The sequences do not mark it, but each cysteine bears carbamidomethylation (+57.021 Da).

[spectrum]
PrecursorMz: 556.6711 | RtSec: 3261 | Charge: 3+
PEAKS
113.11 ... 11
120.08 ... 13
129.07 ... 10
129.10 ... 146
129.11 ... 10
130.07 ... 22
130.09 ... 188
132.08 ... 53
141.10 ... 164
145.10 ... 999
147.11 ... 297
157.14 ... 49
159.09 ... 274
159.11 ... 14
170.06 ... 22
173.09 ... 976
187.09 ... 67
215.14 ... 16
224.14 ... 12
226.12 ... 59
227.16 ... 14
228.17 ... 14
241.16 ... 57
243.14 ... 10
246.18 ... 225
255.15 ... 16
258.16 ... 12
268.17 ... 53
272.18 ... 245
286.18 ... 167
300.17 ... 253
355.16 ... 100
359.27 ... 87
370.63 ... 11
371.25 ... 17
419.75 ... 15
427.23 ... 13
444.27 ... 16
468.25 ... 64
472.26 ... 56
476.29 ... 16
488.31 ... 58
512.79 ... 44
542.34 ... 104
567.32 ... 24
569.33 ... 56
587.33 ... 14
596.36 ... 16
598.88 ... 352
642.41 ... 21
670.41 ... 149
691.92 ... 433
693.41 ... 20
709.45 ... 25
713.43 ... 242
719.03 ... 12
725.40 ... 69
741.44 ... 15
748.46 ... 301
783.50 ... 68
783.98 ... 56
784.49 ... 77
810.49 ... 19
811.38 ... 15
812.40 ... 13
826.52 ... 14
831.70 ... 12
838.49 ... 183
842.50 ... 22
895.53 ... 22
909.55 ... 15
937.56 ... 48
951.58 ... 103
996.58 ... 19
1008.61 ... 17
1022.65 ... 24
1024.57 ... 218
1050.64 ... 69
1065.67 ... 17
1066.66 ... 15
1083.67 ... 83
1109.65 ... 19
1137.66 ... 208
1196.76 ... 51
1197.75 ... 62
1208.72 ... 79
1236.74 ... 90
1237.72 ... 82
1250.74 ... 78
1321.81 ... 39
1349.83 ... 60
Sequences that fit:
  TALWITRIPQELVK, very high
PTMs: none; Chemical formula: C78H130N20O20; Monoisotopic mass: 1666.9770 Da; Mass error: +8.6 ppm; Observed mass: 1666.991 Da; Residues whose order the peaks leave open: T6-R7, P9-Q10
Labelled peaks: 129.10 (y1-H2O); 130.09 (y1-NH3); 145.10 (a2); 147.11 (y1); 159.09 (W immonium); 173.09 (b2); 215.14 (int(IT)); 226.12 (int(PQ)); 228.17 (y2-H2O); 243.14 (int(EL)); 246.18 (y2); 258.16 (int(TR)); 268.17 (b3-H2O); 286.18 (b3); 300.17 (y5-NH3^2); 355.16 (int(PQE)); 359.27 (y3); 371.25 (int(ITR)); 444.27 (a4); 468.25 (int(IPQE)); 472.26 (b4); 488.31 (y4); 542.34 (y9^2); 567.32 (int(PQELV)); 598.88 (y10^2); 691.92 (y11^2); 713.43 (y6); 748.46 (y12^2); 783.98 (y13^2); 784.49 (y13^2 iso1); 826.52 (y7); 842.50 (b7); 1083.67 (y9); 1196.76 (y10); 1197.75 (y10 iso1)

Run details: Organism of origin: Homo sapiens. Proteolysis: trypsin. Fragmentation method: HCD.